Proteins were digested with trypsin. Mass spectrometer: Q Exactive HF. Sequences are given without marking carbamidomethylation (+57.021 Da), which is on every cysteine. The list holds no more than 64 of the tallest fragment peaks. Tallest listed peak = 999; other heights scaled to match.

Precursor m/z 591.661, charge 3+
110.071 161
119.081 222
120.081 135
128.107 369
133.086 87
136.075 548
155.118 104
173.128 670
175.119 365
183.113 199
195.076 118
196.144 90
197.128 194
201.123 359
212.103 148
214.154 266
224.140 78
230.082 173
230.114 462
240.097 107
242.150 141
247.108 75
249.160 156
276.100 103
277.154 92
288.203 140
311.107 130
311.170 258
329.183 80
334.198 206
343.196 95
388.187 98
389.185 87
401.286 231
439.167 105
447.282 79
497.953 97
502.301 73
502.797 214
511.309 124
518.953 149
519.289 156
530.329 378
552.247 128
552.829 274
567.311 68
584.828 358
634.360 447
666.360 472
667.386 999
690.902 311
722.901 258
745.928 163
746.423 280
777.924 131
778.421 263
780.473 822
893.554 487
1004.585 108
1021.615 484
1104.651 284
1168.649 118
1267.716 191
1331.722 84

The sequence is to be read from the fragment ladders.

The precursor is at m/z 591.661, its charge is 3+, and its neutral mass is 1771.961 Da.

Reading the y ions from the C-terminus, with water plus a proton (19.018) as the start:
y1 175.119: +156.101 = R
y2 288.203: +113.084 = L/I
y3 401.286: +113.083 = L/I
y4 530.329: +129.043 = E
y5 667.386: +137.057 = H
y6 780.473: +113.087 = L/I
y7 893.554: +113.081 = L/I
y8 1021.615: +128.061 = Q
y9 1168.649: +147.034 = M(+15.99)
y10 1331.722: +163.073 = Y
From the end of the y ladder to the whole peptide (MH+): 441.25 = residues not identified by this step

b ions read from the N-terminal end; the starting point is a proton (1.007):
b2 201.123: +200.116 = a gap consistent with L/I + S, or T + V
b3 329.183: +128.060 = Q

The complement of y 1331.722 lies 113.07 from b 329.183: L/I

Sequence with mass gaps: {200.116}QLYM[+15.9949]QLLHELLR. L = Leu or Ile.

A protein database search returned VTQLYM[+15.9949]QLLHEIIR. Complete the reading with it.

VT accounts for the 200.116 gap (calc. 200.116).
Total: 1771.965 Da calculated, 1771.961 Da from the precursor.

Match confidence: 0.99
Explained peaks: immonium H = 110.071 | immonium Y = 136.075 | a2+ = 173.128 | y1+ = 175.119 | b2-H2O+ = 183.113 | b2+ = 201.123 | int. TQ-H2O = 212.103 | int. QL-CO = 214.154 | int. TQ = 230.114 | int. QL = 242.150 | int. LY-CO = 249.160 | int. M[+15.9949]Q = 276.100 | int. LY = 277.154 | y2+ = 288.203 | int. YM[+15.9949] = 311.107 | b3-H2O+ = 311.170 | b3+ = 329.183 | y5++ = 334.198 | int. TQL = 343.196 | int. M[+15.9949]QL = 389.185 | y3+ = 401.286 | int. YM[+15.9949]Q = 439.167 | y7++ = 447.282 | y8-H2O++ = 502.301 | y8-NH3++ = 502.797 | y8++ = 511.309 | y4+ = 530.329 | int. QLYM[+15.9949] = 552.247 | y9-CH4SO++ = 552.829 | y9++ = 584.828 | y10-CH4SO++ = 634.360 | y10++ = 666.360 | y5+ = 667.386 | y11-CH4SO++ = 690.902 | y11++ = 722.901 | y12-H2O++ = 777.924 | y12-NH3++ = 778.421 | y6+ = 780.473 | y7+ = 893.554 | y8-NH3+ = 1004.585 | y8+ = 1021.615 | y9-CH4SO+ = 1104.651 | y9+ = 1168.649 | y10-CH4SO+ = 1267.716 | y10+ = 1331.722